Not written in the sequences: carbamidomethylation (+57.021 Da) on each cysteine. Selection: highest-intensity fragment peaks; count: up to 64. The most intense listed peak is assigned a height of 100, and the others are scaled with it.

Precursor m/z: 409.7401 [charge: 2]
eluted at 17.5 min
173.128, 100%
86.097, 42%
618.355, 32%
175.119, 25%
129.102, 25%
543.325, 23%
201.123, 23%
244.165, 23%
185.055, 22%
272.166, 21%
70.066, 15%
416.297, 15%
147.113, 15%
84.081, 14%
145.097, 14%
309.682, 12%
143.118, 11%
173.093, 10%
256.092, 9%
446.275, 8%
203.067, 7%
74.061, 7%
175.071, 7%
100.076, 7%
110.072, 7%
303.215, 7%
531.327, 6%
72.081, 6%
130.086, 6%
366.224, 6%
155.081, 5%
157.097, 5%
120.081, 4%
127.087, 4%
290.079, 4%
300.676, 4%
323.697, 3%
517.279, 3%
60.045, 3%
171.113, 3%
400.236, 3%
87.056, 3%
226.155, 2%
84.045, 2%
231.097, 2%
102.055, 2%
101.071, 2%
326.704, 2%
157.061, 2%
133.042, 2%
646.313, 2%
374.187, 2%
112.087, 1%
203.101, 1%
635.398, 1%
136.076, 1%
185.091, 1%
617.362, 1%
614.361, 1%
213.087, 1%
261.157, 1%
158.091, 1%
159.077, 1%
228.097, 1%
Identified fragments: 175.119 -> y1+, 303.215 -> y2+, 416.297 -> y3+, 531.327 -> y4+, 618.355 -> y5+, 309.682 -> y5++, 366.224 -> y6++, 201.123 -> b2+, 158.091 -> y1-NH3+, 300.676 -> y5-H2O++, 60.045 -> a1+, 173.128 -> a2+, 175.071 -> int SD-CO, 185.055 -> int SD-H2O, 203.067 -> int SD, 84.081 -> imm. K-NH3, 86.097 -> imm. L/I, 112.087 -> imm. R-NH3
First choice: SLSDLKR
Est. probability: 99%
Calculated monoisotopic mass: 817.4658 Da
Matched intensity: 54%
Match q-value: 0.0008
Species: Nasonia vitripennis
Measured neutral mass: 817.466 Da
Order not fixed by the main ion series: none

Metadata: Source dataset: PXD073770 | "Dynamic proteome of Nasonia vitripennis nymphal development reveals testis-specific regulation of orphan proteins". Source organism: Nasonia vitripennis. Digestion protease: trypsin. Measured on Q Exactive HF.